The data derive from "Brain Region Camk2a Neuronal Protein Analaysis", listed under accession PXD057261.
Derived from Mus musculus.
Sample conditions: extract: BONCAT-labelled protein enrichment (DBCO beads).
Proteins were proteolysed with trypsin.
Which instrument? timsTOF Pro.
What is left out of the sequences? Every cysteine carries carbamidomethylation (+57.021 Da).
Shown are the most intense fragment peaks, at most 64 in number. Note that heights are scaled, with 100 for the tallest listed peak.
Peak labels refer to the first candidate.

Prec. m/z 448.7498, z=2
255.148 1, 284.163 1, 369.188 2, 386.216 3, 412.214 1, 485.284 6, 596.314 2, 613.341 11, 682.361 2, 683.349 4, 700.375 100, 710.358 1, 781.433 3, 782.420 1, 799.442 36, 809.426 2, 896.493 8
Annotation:
255.15	y2-NH3
284.16	b3
369.19	y3-NH3
386.22	y3
412.21	b4
485.28	y4
596.31	y5-NH3
613.34	y5
682.36	y6-H2O
683.35	y6-NH3
700.38	y6
781.43	y7-H2O
782.42	y7-NH3
799.44	y7
896.49	precursor
Top candidate: PVSQVNPR, high
Chemical formula: C38H65N13O12 | Observed mass: 895.485 Da